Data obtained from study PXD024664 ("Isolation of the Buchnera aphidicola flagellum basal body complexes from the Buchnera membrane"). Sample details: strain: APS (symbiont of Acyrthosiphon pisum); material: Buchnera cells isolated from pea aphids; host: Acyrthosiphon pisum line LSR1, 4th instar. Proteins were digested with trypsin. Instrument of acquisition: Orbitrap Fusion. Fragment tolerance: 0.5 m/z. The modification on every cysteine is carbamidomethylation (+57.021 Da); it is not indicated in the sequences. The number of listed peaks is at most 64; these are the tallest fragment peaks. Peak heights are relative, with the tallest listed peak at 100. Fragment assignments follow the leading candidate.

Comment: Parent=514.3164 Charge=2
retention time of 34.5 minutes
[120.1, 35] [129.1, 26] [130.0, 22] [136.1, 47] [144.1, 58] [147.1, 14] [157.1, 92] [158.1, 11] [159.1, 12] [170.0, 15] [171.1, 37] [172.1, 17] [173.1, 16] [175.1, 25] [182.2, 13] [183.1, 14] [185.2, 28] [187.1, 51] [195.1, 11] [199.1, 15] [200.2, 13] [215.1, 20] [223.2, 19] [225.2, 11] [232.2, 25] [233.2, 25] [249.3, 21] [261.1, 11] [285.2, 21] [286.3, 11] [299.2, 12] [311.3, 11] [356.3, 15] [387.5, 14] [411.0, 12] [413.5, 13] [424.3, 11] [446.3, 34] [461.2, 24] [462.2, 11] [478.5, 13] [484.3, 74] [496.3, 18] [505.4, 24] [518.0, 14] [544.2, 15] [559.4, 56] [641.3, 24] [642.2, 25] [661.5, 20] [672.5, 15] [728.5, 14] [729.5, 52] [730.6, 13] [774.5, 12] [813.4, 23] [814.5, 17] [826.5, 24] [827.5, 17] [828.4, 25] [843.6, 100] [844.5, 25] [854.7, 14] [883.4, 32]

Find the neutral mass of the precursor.
The neutral mass is 1026.618 Da, from (m/z − 1.00728) × 2.

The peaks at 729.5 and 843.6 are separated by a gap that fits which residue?
The observed gap, 114.1, agrees with the residue mass of asparagine (N), 114.0.

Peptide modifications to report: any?
No reportable modification.

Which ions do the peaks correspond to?
175.1  y(1)
232.2  y(2)
446.3  y(4)
559.4  y(5)
672.5  y(6)
729.5  y(7)
843.6  y(8)
185.2  b(2)
299.2  b(3)
356.3  b(4)
157.1  a(2) or y(1)-H2O
505.4  parent-H2O++
730.6  y(7) 13C
844.5  y(8) 13C

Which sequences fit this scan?
AINGLLTIGR 99%

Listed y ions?
y1, y2, y4, y5, y6, y7 and y8.

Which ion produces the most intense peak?
Identity of m/z 843.6: y(8) - the last 8 residues (NGLLTIGR), charge 1+.

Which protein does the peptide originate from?
Flagellum-specific ATP synthase (fliI, P57178), residues 178 to 187.

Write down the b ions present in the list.
b2, b3 and b4.